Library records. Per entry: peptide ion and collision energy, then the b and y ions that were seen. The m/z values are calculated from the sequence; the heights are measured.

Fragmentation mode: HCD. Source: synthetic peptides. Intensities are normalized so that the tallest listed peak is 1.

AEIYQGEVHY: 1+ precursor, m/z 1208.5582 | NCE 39
182.081 <0.01> "y1"
201.087 <0.96> "b2"
314.171 <0.46> "b3"
319.140 <1.00> "y2"
418.208 <0.08> "y3"
477.234 <0.04> "b4"
547.251 <0.01> "y4"
604.273 <0.04> "y5"
605.293 <0.01> "b5"
662.314 <0.03> "b6"
732.331 <0.01> "y6"
791.357 <0.01> "b7"
895.394 <0.01> "y7"

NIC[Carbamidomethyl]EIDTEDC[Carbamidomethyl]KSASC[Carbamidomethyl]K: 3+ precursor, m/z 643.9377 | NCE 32
147.113 <0.88> "y1"
228.134 <0.39> "b2"
307.143 <0.25> "y2"
388.165 <0.14> "b3"
394.175 <0.22> "y3"
420.689 <0.16> "y7++"
465.213 <0.23> "y4"
478.202 <0.11> "y8++"
542.724 <0.09> "y9++"
552.245 <0.44> "y5"
593.247 <0.37> "y10++"
650.761 <0.51> "y11++"
680.340 <0.19> "y6"
707.303 <0.56> "y12++"
771.824 <0.38> "y13++"
840.370 <0.24> "y7"
851.839 <1.00> "y14++"
955.397 <0.25> "y8"
1084.440 <0.34> "y9"
1185.487 <0.27> "y10"
1300.514 <0.51> "y11"
1413.599 <0.09> "y12"

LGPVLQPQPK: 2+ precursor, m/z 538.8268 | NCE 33
147.113 <0.11> "y1"
171.113 <0.10> "b2"
244.166 <0.54> "y2"
268.166 <0.10> "b3"
299.171 <0.02> "y5++"
367.234 <0.14> "b4"
372.224 <0.03> "y3"
453.774 <1.00> "y8++"
469.277 <0.74> "y4"
480.318 <0.03> "b5"
482.285 <0.13> "y9++"
597.336 <0.18> "y5"
608.377 <0.03> "b6"
710.420 <0.76> "y6"
809.488 <0.23> "y7"
906.541 <0.10> "y8"
963.562 <0.16> "y9"

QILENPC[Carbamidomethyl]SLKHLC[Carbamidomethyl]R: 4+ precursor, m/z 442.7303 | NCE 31
175.119 <0.07> "y1"
242.150 <0.08> "b2"
293.150 <0.23> "y4++"
305.173 <0.01> "y7+++"
335.150 <0.13> "y2"
355.234 <0.03> "b3"
357.197 <0.10> "y5++"
390.867 <0.87> "y9+++"
413.739 <0.04> "y6++"
428.882 <0.05> "y10+++"
448.234 <0.31> "y3"
457.255 <0.41> "y7++"
484.277 <0.03> "b4"
509.590 <0.02> "y12+++"
537.271 <0.56> "y8++"
585.293 <0.50> "y4"
585.797 <1.00> "y9++"
598.320 <0.04> "b5"
642.819 <0.26> "y10++"
707.340 <0.09> "y11++"
713.388 <0.14> "y5"
763.882 <0.02> "y12++"
826.472 <0.05> "y6"
913.504 <0.08> "y7"
1073.534 <0.04> "y8"

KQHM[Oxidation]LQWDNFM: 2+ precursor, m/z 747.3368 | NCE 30
150.058 <0.18> "y1"
257.161 <0.11> "b2"
297.127 <0.45> "y2"
391.703 <0.08> "b6++"
394.220 <0.22> "b3"
411.170 <0.05> "y3"
484.742 <0.21> "b7++"
541.255 <0.13> "b4"
542.256 <0.62> "b8++"
599.277 <1.00> "b9++"
654.339 <0.25> "b5"
672.811 <0.39> "b10++"
782.398 <0.35> "b6"
968.477 <0.14> "b7"
1083.504 <0.15> "b8"
1197.547 <0.20> "b9"

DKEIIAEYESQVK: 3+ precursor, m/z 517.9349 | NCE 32
147.113 <0.14> "y1"
244.129 <0.15> "b2"
246.181 <0.18> "y2"
373.172 <0.20> "b3"
374.240 <0.07> "y3"
377.193 <0.16> "y6++"
461.272 <0.86> "y4"
486.256 <0.68> "b4"
590.314 <0.82> "y5"
590.316 <0.82> "y10++"
599.340 <0.45> "b5"
670.377 <0.26> "b6"
753.378 <1.00> "y6"
799.420 <0.26> "b7"
882.420 <0.34> "y7"
953.457 <0.23> "y8"
962.483 <0.02> "b8"

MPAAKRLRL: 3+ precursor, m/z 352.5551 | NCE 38
132.102 <0.10> "y1"
288.203 <0.25> "y2"
343.245 <0.05> "y5++"
378.764 <0.25> "y6++"
401.287 <0.19> "y3"
414.282 <1.00> "y7++"
462.809 <0.64> "y8++"
557.388 <0.08> "y4"
756.520 <0.04> "y6"
827.557 <0.06> "y7"

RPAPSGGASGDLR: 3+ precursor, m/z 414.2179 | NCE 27
175.119 <0.07> "y1"
211.629 <0.03> "b4++"
254.161 <0.24> "b2"
274.145 <0.17> "y5++"
283.656 <0.06> "b6++"
288.203 <0.85> "y2"
309.664 <0.03> "y6++"
312.167 <0.18> "b7++"
325.198 <0.36> "b3"
347.685 <0.06> "b8++"
366.685 <0.01> "y8++"
391.201 <0.05> "b9++"
403.230 <0.15> "y3"
458.728 <0.03> "y10++"
460.251 <0.49> "y4"
494.246 <0.01> "y11++"
509.283 <0.18> "b5"
547.283 <1.00> "y5"
566.305 <0.24> "b6"
618.321 <0.15> "y6"
623.326 <0.92> "b7"
675.342 <0.09> "y7"
694.363 <0.31> "b8"
732.363 <0.11> "y8"
819.396 <0.09> "y9"

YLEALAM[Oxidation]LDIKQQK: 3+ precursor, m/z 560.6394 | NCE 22
147.113 <0.01> "y1"
266.166 <0.01> "y4++"
275.171 <0.01> "y2"
277.155 <0.39> "b2"
322.708 <0.02> "y5++"
380.222 <0.01> "y6++"
403.230 <0.01> "y3"
406.197 <0.07> "b3"
436.764 <0.01> "y7++"
477.234 <0.03> "b4"
510.281 <0.02> "y8++"
531.325 <0.01> "y4"
545.800 <0.14> "y9++"
590.318 <0.01> "b5"
602.342 <0.12> "y10++"
637.860 <0.27> "y11++"
644.409 <0.01> "y5"
661.356 <0.01> "b6"
702.382 <1.00> "y12++"
703.373 <0.16> "b12++"
758.924 <0.11> "y13++"
759.436 <0.08> "y6"
808.391 <0.01> "b7"
872.520 <0.01> "y7"
1019.555 <0.01> "y8"
1036.502 <0.01> "b9"
1090.593 <0.01> "y9"

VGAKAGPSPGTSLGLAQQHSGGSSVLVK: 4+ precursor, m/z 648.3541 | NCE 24
147.113 <0.03> "y1"
157.097 <0.04> "b2"
228.134 <0.03> "b3"
246.181 <0.03> "y2"
334.690 <0.02> "b8++"
356.229 <0.02> "b4"
383.216 <0.02> "b9++"
411.727 <0.04> "b10++"
427.266 <0.03> "b5"
462.251 <0.09> "b11++"
484.288 <0.02> "b6"
505.767 <0.10> "b12++"
527.630 <0.04> "y16+++"
549.799 <0.03> "y11++"
556.641 <0.04> "y17+++"
562.309 <0.10> "b13++"
590.323 <0.03> "y18+++"
590.820 <0.04> "b14++"
613.828 <0.03> "y12++"
641.681 <0.42> "y20+++"
647.362 <0.04> "b15++"
668.373 <0.30> "b8"
703.043 <0.03> "y22+++"
705.889 <0.18> "y14++"
722.050 <0.03> "y23+++"
734.399 <1.00> "y15++"
790.941 <0.30> "y16++"
822.447 <0.09> "b10"
831.114 <0.06> "y27+++"
834.457 <0.20> "y17++"
913.492 <0.07> "y19++"
923.495 <0.04> "b11"
1005.534 <0.04> "y21++"
1010.527 <0.04> "b12"

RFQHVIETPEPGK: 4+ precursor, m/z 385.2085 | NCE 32
147.113 <0.26> "y1"
151.097 <0.12> "y3++"
204.134 <0.59> "y2"
264.145 <0.10> "y5++"
285.151 <0.62> "b4++"
301.187 <1.00> "y3"
304.177 <0.02> "b2"
334.685 <0.88> "b5++"
391.227 <0.38> "b6++"
412.219 <0.20> "y11+++"
430.230 <0.02> "y4"
432.235 <0.18> "b3"
455.748 <0.53> "b7++"
485.266 <0.02> "y9++"
506.272 <0.17> "b8++"
527.282 <0.05> "y5"
569.294 <0.96> "b4"
668.363 <0.50> "b5"
781.447 <0.06> "b6"
910.489 <0.04> "b7"